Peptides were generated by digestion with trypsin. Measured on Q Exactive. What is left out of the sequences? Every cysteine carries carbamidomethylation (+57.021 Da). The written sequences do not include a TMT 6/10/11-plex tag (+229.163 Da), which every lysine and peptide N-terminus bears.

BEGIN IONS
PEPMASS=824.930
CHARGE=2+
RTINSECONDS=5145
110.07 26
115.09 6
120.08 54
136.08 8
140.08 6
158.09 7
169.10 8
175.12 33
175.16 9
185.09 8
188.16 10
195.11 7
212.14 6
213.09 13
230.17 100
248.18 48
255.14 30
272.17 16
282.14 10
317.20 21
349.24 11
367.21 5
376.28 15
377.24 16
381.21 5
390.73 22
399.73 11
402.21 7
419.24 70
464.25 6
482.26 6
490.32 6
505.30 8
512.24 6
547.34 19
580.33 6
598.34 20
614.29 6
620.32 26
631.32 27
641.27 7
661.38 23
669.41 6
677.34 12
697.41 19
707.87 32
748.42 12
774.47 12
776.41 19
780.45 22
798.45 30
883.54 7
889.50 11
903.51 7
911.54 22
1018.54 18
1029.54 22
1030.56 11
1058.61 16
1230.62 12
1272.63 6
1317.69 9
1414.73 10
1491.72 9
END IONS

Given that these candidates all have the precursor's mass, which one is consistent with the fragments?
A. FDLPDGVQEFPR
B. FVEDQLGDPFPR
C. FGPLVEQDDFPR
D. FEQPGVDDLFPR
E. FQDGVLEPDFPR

The answer is E. b and y ion matches: 6 for A, 8 for B, 6 for C, 6 for D and 14 for E.

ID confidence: almost certain, 99%
Assignments: 175.12 [y1] | 272.17 [y2] | 419.24 [y3] | 631.32 [y5] | 1029.54 [y9] | 1272.63 [y11] | 377.24 [b1] | 505.30 [b2] | 620.32 [b3] | 677.34 [b4] | 776.41 [b5] | 889.50 [b6] | 1018.54 [b7] | 1230.62 [b9] | 158.09 [y1-NH3] | 255.14 [y2-NH3] | 402.21 [y3-NH3] | 614.29 [y5-NH3] | 349.24 [a1] | 748.42 [a5] | 120.08 [imm. F] | 230.17 [cleaved tag]
Probable second peptide in the scan: SPPSVTLFPPSTEELNGNK (3+), giving 376.28 [y1] | 490.32 [y2] | 547.34 [y3] | 598.34 [b4] | 661.38 [y4] | 697.41 [b5] | 774.47 [y5] | 798.45 [b6] | 903.51 [y6] | 911.54 [b7] | 1058.61 [b8] | 1317.69 [y10] | 1414.73 [y11]